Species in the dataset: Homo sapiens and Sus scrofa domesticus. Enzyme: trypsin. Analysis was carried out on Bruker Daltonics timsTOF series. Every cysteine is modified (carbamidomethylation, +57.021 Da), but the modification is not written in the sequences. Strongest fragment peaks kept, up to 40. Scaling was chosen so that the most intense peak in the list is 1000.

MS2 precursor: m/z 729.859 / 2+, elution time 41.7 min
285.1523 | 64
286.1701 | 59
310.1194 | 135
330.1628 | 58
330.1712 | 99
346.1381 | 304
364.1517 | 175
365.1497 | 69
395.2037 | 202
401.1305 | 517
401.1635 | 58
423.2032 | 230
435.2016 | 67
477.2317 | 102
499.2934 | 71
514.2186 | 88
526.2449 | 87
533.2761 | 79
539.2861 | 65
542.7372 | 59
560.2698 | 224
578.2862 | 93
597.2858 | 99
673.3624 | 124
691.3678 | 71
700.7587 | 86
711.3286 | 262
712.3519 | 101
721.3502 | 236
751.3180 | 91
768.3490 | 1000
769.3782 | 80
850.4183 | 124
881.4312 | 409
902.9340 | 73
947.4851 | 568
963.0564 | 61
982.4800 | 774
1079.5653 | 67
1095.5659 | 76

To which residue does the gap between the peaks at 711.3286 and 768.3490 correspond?
Gap of 57.0204 observed, consistent with residue mass 57.0215 for glycine (G).

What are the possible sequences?
FSELTLGNAMGYR
Confidence in the match: firm, 99%

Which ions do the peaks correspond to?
{"y7": 768.3490, "y9": 982.4800, "y8": 881.4312, "b3-H2O": 346.1381, "y6": 711.3286, "parent-NH3++": 721.3502, "b5-H2O": 560.2698, "y3": 395.2037, "b3": 364.1517, "b6-H2O": 673.3624, "b4": 477.2317, "y5": 597.2858, "b5": 578.2862, "y7-NH3": 751.3180, "y4": 526.2449, "y10": 1095.5659, "b6": 691.3678, "y10-H2O++": 539.2861}

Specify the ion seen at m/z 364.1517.
m/z 364.1517 is due to b3, that is, the first 3 residues (FSE), charge 1+.

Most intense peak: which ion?
The m/z 768.3490 peak is y7, meaning the last 7 residues (GNAMGYR), charge 1+.